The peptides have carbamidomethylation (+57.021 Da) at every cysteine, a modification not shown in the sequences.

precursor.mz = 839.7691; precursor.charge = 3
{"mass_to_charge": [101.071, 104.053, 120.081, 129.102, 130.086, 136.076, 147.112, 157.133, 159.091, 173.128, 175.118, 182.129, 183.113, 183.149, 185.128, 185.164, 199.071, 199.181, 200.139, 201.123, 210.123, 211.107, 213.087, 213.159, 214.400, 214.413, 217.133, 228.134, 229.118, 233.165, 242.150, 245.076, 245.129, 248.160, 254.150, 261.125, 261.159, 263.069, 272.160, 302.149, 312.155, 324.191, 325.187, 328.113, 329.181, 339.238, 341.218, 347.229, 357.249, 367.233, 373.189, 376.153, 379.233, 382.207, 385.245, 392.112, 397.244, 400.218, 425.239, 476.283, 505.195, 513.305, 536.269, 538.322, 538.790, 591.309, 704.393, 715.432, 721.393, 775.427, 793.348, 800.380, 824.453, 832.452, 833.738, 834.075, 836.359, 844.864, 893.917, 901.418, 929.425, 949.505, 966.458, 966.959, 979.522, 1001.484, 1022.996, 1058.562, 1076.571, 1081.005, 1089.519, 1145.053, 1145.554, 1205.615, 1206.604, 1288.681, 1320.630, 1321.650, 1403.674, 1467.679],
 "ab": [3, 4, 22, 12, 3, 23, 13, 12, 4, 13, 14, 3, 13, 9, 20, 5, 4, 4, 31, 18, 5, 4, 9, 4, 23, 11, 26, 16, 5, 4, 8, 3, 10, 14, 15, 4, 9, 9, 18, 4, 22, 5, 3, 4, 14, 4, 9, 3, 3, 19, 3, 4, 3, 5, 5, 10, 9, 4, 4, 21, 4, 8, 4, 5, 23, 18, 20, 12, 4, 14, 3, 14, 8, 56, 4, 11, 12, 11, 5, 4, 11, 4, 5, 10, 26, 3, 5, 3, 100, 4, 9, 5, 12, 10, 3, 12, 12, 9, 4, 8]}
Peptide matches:
1. ALSINPEVLLM[Oxidation]DEPFGALDSLTR, confident, 99%
PTMs: oxidation on M11 | Molecular formula: C111H181N27O37S | Theoretical neutral mass: 2516.2832 Da | Precursor error: +0.9 ppm | Order taken from the database: A1-L2, N5-V8, S20-T22
Fragment annotation: 104.05 -> immonium M, 120.08 -> immonium F, 157.13 -> a2, 173.13 -> internal LS-CO, 175.12 -> y1, 183.11 -> internal LS-H2O, 185.13 -> b2, 185.16 -> internal VL-CO, 200.14 -> internal IN-CO, 201.12 -> internal LS, 211.11 -> internal EV-H2O, 213.16 -> internal VL, 217.13 -> internal PF-CO, 228.13 -> internal IN, 229.12 -> internal EV, 242.15 -> internal GAL, 245.08 -> internal DE, 245.13 -> internal PF, 254.15 -> b3-H2O, 261.13 -> internal LM[Oxidation], 263.07 -> internal M[Oxidation]D, 272.16 -> b3, 302.15 -> internal PFG, 325.19 -> internal INP, 357.25 -> a4, 367.23 -> b4-H2O, 373.19 -> internal PFGA, 376.15 -> internal LM[Oxidation]D, 385.25 -> b4, 392.11 -> internal M[Oxidation]DE, 476.28 -> y4, 505.20 -> internal LM[Oxidation]DE, 538.79 -> y10(2+), 591.31 -> y5, 704.39 -> y6, 775.43 -> y7, 824.45 -> b8, 832.45 -> y8, 979.52 -> y9, 1058.56 -> y10-H2O, 1076.57 -> y10, 1205.62 -> y11, 1320.63 -> y12, 1403.67 -> y13-CH4SO, 1467.68 -> y13

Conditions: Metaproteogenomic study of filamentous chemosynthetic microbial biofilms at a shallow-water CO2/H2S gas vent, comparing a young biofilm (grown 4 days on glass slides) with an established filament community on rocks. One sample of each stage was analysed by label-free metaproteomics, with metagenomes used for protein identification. Sample details: organism: microbial mat metagenome (Epsilon- and Gammaproteobacteria); material: filamentous microbial biofilm; setting: shallow-water marine gas vent, about 3 m depth; extract: total protein, Laemmli buffer and urea, in-gel trypsin digest; method: label-free nanoLC-MS/MS, C18, Q Exactive HF, data-dependent acquisition. The sample was digested using trypsin.